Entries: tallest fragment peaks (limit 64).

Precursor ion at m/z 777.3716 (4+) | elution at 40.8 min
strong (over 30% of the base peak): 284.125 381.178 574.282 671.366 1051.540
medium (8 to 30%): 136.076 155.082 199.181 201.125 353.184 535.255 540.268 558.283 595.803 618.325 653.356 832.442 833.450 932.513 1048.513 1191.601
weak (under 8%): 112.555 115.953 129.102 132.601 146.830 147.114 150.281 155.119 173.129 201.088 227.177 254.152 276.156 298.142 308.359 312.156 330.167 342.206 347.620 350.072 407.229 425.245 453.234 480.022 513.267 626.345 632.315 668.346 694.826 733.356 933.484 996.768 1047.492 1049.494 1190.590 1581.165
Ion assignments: int(EPPG) 381.18, b6+ 671.37, b10+ 1051.54, int(PGE) 284.13, y5+ 618.33, b6-H2O+ 653.36, int(PPGEPG) 535.26, a2+ 199.18, y9+ 1048.51, int(SLE) 330.17, y12++ 694.83, y2+ 276.16, y6+ 733.36, y8+ 933.48, b2+ 227.18, b3+ 342.21, y1-H2O+ 129.10, y1+ 147.11, int(SLE-H2O) 312.16
Putative peptide: LLDSLEPPGEPGPSTN(deam)IPENDTVDGREEK 80%; else LLDSLEPPGEPGPSTNIPENDTVDGREEK at M+1 5%; else anything else 15%
Protein match: Protein TFG (TFG, Q92734)
Protein's organism: Homo sapiens

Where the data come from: organism=Homo sapiens. Digestion enzyme: trypsin. Ions fragmented via HCD.